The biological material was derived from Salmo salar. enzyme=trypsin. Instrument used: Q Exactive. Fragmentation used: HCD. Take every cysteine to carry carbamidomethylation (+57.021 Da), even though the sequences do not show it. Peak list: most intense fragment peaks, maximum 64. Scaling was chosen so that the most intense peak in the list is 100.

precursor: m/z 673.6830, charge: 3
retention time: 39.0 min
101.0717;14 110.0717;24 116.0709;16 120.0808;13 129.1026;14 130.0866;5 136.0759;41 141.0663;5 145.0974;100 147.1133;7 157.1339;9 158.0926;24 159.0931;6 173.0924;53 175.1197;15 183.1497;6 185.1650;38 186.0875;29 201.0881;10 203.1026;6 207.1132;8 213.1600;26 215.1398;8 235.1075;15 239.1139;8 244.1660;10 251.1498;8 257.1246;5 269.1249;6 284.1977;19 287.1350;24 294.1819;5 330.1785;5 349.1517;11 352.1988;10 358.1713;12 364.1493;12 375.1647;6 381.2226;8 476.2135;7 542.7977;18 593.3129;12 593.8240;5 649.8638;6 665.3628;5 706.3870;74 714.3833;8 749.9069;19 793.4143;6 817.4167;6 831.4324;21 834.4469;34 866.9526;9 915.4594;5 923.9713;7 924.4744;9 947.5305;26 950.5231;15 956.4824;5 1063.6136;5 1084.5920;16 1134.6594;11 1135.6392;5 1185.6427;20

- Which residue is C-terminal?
  That is arginine (R).

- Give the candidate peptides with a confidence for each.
  1. TANAYAEITHLQPGTLYR (prob. 99%)

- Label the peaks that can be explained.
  {"y1": 175.1197, "y6": 706.3870, "y7": 834.4469, "y8": 947.5305, "y9": 1084.5920, "y9(2+)": 542.7977, "y10": 1185.6427, "y10(2+)": 593.3129, "y11(2+)": 649.8638, "y12(2+)": 714.3833, "y13(2+)": 749.9069, "y14(2+)": 831.4324, "y15(2+)": 866.9526, "y16(2+)": 923.9713, "b2": 173.0924, "b3": 287.1350, "b4": 358.1713, "y1-17": 158.0926, "y7-17": 817.4167, "y16-17(2+)": 915.4594, "b3-18": 269.1249, "a2": 145.0974, "a4": 330.1785, "internal AN": 186.0875, "internal AE": 201.0881, "internal AY-28": 207.1132, "internal IT": 215.1398, "internal AY": 235.1075, "internal TH": 239.1139, "internal HL": 251.1498, "internal ANA": 257.1246, "internal NAY": 349.1517, "internal ITH": 352.1988, "internal YAE": 364.1493, "imm Q": 101.0717, "imm H": 110.0717, "imm Y": 136.0759, "y16(2+)+i": 924.4744}

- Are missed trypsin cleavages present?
  No site was missed.